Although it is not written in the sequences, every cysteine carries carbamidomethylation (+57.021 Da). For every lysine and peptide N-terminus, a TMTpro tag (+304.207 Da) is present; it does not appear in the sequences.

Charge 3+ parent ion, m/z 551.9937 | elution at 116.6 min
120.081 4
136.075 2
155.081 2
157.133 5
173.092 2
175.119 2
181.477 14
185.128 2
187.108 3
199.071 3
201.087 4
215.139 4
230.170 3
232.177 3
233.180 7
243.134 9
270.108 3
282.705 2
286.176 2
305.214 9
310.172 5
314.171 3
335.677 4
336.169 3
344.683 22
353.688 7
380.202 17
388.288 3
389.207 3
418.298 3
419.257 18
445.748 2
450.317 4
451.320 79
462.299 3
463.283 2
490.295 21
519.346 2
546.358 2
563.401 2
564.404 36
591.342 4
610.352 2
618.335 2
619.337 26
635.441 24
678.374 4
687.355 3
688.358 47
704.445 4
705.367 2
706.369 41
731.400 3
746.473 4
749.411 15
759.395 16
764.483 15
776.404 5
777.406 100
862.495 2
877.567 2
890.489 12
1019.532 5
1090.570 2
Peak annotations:
157.133,int. AI-CO
173.092,int. AE-CO
185.128,int. AI
201.087,int. AE
215.139,int. IE-CO
243.134,int. IE
282.705,y2^2
305.214,whole tag
314.171,int. AIE
419.257,b1
451.320,y1
462.299,a2
490.295,b2
564.404,y2
591.342,a3
619.337,b3
635.441,y3
678.374,a4
688.358,b4-H2O
706.369,b4
746.473,y4-H2O
749.411,a5
759.395,b5-H2O
764.483,y4
777.406,b5
862.495,a6
877.567,y5
890.489,b6
1019.532,b7
1090.570,b8
Proposed peptide: NAESAIEALK
Match confidence: firm, 99%
Other contenders: none
PTMs: only the fixed ones; Molecular formula: C60[13C]14H126N14[15N]4O23; Error: -0.1 ppm; Share of listed intensity explained: 78%; Backbone bonds with an ion: 9 of 9; Measured neutral mass: 1652.959 Da; Stretches of unproven order: none

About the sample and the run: Species listed for the study: Homo sapiens and Mus musculus. Experimental condition: run type: fraction series; material: hippocampus; tmt channels: wild type and Crbn knockout mice (4 each); fraction: 4. The enzyme used for digestion was trypsin. Precursors were fragmented using HCD; instrument: Orbitrap Eclipse.